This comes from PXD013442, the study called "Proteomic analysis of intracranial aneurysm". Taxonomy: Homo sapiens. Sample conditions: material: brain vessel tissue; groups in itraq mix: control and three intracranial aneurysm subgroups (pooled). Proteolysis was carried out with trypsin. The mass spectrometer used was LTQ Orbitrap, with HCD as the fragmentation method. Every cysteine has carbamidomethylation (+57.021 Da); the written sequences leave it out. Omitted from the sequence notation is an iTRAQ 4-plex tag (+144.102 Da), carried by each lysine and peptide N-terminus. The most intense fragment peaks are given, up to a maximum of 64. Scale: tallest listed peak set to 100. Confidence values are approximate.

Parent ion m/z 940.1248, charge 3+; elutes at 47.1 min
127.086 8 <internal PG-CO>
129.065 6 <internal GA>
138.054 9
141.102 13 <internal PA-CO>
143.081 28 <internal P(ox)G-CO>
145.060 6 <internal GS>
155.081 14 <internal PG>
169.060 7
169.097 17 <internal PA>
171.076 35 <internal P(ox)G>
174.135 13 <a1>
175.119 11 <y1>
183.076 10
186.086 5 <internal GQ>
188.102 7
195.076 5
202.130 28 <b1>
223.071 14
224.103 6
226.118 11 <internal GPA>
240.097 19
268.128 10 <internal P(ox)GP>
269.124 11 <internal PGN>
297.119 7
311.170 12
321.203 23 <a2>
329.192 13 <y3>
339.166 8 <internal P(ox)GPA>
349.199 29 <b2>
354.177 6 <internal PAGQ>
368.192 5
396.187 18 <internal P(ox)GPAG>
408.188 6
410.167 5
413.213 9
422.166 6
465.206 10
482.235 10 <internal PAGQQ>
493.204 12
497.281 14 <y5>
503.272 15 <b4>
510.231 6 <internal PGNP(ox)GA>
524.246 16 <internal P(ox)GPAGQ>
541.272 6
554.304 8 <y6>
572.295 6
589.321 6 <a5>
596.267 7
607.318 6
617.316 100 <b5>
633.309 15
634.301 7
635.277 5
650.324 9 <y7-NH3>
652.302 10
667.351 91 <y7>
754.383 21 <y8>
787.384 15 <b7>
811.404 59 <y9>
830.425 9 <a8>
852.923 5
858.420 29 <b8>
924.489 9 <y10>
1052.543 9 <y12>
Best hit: GFPGNP(ox)GAP(ox)GSP(ox)GPAGQQGAIGSP(ox)GPAGPR - moderate, 65%